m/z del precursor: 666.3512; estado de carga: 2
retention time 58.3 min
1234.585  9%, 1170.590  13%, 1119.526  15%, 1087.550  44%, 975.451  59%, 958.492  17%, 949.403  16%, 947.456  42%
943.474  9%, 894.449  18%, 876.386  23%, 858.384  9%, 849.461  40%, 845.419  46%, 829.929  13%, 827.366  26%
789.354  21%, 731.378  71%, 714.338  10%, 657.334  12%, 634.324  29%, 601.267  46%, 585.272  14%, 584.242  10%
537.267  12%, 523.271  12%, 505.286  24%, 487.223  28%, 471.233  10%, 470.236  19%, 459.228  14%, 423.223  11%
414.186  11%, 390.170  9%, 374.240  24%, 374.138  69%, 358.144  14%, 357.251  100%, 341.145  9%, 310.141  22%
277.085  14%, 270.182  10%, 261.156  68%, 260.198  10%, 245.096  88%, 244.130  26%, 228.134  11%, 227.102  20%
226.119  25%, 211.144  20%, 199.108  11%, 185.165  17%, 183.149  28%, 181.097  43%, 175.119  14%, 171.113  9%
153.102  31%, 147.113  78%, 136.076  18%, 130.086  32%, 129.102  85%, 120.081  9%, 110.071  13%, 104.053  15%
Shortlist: {"RTPDGFDSVPLK": "99%"}
Precursor error: -0.2 ppm
Matched intensity: 29%
Backbone bonds with an ion: 6 of 11
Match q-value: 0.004
Neutral mass: 1330.688 Da
Order taken from the database: R1-D4, G5-D7
Fragment matches: 120.08 = immonium F, 129.10 = y1-H2O, 130.09 = y1-NH3, 147.11 = y1, 260.20 = y2, 357.25 = y3, 423.22 = y8-NH3 2+, 470.24 = b4, 789.35 = b7, 876.39 = b8, 947.46 = a9, 975.45 = b9

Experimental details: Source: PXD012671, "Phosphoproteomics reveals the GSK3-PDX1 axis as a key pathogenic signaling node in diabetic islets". The study covers Homo sapiens and Mus musculus. Recorded for this sample: material: pancreatic islets. Digestion: trypsin. Precursors were fragmented using HCD; instrument: Q Exactive.